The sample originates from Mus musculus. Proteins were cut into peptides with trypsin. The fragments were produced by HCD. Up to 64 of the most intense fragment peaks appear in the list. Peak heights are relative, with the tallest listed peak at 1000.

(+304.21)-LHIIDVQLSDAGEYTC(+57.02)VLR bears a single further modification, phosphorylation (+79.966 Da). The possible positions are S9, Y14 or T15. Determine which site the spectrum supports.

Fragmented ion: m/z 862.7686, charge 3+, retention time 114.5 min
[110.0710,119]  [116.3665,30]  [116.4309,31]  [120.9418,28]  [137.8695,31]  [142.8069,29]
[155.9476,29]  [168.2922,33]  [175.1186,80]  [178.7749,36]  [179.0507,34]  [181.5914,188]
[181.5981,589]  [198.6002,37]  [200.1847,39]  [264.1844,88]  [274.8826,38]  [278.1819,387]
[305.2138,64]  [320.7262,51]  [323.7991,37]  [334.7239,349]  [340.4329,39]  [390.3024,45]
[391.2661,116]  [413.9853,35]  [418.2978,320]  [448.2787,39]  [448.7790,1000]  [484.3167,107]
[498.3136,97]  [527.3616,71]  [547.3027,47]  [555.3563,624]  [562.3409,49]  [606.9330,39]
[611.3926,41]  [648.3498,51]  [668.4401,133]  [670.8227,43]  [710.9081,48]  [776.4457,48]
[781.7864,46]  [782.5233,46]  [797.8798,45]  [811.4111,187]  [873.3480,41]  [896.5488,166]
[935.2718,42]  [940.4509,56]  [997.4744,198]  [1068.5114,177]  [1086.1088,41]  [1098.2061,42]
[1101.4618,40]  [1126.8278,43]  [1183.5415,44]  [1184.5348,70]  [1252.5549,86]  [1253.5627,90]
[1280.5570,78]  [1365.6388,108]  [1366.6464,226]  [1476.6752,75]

The ion evidence from y6 at 811.4111, y8 at 997.4744 and y9 at 1068.5114 matches a modified S9 and not a modification on Y14. y6 at 811.4111, y8 at 997.4744 and y9 at 1068.5114: consistent with S9, not with T15. (+304.21)-LHIIDVQLS(+79.97)DAGEYTC(+57.02)VLR, modified at S9.

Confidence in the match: very high
Fragment assignments:
175.1186 y1
547.3027 y4
648.3498 y5
811.4111 y6
940.4509 y7
997.4744 y8
1068.5114 y9
1183.5415 y10
418.2978 b1
555.3563 b2
278.1819 b2(2+)
668.4401 b3
334.7239 b3(2+)
391.2661 b4(2+)
896.5488 b5
448.7790 b5(2+)
498.3136 b6(2+)
562.3409 b7(2+)
1252.5549 y11-H3PO4
1365.6388 y12-H3PO4
710.9081 b10-H3PO4(2+)
390.3024 a1
527.3616 a2
110.0710 imm H
305.2138 intact tag
1253.5627 y11-H3PO4 iso1